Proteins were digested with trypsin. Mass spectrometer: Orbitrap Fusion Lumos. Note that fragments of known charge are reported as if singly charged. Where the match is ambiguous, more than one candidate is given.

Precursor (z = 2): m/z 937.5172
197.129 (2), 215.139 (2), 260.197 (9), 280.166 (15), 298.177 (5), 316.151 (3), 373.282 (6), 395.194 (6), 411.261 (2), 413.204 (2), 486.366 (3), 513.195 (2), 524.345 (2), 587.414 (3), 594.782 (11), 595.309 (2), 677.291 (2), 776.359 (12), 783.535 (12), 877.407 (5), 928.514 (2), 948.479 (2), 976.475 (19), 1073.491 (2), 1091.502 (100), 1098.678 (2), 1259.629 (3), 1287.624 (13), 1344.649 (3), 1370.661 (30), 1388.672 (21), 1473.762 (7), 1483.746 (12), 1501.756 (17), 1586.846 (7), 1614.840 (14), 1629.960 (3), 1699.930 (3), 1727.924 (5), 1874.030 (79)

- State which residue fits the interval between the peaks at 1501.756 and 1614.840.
  The step is 113.084; leucine or isoleucine (L/I) has residue mass 113.084 and matches it.

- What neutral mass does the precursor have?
  1873.020 Da = 2 × (m/z − 1.00728).

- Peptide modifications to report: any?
  Yes, this peptide has acetylation on the N-terminus.

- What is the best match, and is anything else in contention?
  (+42.01)-SDREFVTVDPVTIIIK [99%]

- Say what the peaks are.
  m/z 197.129: int. PV
m/z 215.139: int. TI
m/z 260.197: y_2
m/z 280.166: int. PVT-H2O
m/z 298.177: int. PVT
m/z 316.151: int. TVD
m/z 373.282: y_3
m/z 411.261: int. PVTI
m/z 413.204: int. TVDP
m/z 486.366: y_4
m/z 513.195: b_4-NH3
m/z 524.345: int. PVTII
m/z 587.414: y_5
m/z 594.782: b_10^2
m/z 677.291: b_5
m/z 776.359: b_6
m/z 783.535: y_7
m/z 877.407: b_7
m/z 928.514: parent-H2O^2
m/z 948.479: a_8
m/z 976.475: b_8
m/z 1073.491: b_9-H2O
m/z 1091.502: b_9
m/z 1098.678: y_10
m/z 1259.629: a_11
m/z 1287.624: b_11
m/z 1370.661: b_12-H2O
m/z 1388.672: b_12
m/z 1473.762: a_13
m/z 1483.746: b_13-H2O
m/z 1501.756: b_13
m/z 1586.846: a_14
m/z 1614.840: b_14
m/z 1629.960: y_14
m/z 1699.930: a_15
m/z 1727.924: b_15
m/z 1874.030: parent

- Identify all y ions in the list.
  y2, y3, y4, y5, y7, y10 and y14.

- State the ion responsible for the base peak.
  For m/z 1091.502, the assignment is b_9: the first 9 residues (SDREFVTVD), charge 1+.